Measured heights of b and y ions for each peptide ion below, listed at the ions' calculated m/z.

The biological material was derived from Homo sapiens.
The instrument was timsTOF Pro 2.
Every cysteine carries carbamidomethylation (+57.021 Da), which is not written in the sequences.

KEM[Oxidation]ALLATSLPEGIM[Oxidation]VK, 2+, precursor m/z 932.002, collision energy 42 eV
258.145	38 "b2"
476.217	18 "b4"
589.301	100 "b5"
702.385	68 "b6"
1161.618	42 "y11"
1274.702	49 "y12"

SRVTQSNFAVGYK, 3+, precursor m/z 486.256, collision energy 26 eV
310.176	43 "y2"
343.209	76 "b3"
367.198	30 "y3"
444.257	34 "b4"
460.733	34 "b8++"
466.266	48 "y4"
496.251	21 "b9++"
537.303	86 "y5"
572.315	100 "b5"
574.296	29 "b11++"
659.347	27 "b6"
684.372	30 "y6"
685.365	42 "y12++"
773.390	12 "b7"
798.414	52 "y7"
885.446	10 "y8"
920.458	26 "b8"
991.496	53 "b9"
1147.585	10 "b11"

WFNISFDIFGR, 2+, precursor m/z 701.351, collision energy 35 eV
334.155	40 "b2"
379.209	9 "y3"
448.198	35 "b3"
492.293	50 "y4"
561.282	17 "b4"
607.320	40 "y5"
754.388	36 "y6"
841.420	100 "y7"
954.504	23 "y8"
1068.547	45 "y9"
1215.616	21 "y10"

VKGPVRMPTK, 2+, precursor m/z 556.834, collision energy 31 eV
285.192	36 "b3"
768.455	8 "b7"
828.476	39 "y7"
885.497	100 "y8"
1013.592	9 "y9"

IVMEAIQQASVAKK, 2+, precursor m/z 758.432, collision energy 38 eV
213.160	100 "b2"
344.200	59 "b3"
346.245	52 "y3"
445.313	12 "y4"
473.243	29 "b4"
532.345	64 "y5"
544.280	29 "b5"
603.382	29 "y6"
657.364	50 "b6"
731.441	42 "y7"
859.500	26 "y8"
972.584	24 "y9"
984.518	12 "b9"
1043.621	44 "y10"
1172.663	16 "y11"
1303.704	14 "y12"

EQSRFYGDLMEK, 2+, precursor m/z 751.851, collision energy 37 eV
276.155	70 "y2"
407.196	100 "y3"
501.242	87 "b4"
520.280	97 "y4"
692.328	87 "y6"
811.373	17 "b6"
855.392	17 "y7"
868.395	52 "b7"
983.422	93 "b8"
1002.460	38 "y8"
1096.506	18 "b9"
1227.546	47 "b10"
1356.589	42 "b11"

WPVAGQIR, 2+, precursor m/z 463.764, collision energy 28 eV
383.208	38 "b3"
416.262	26 "y3"
454.245	11 "b4"
473.283	35 "y4"
544.320	100 "y5"
643.389	55 "y6"
740.441	58 "y7"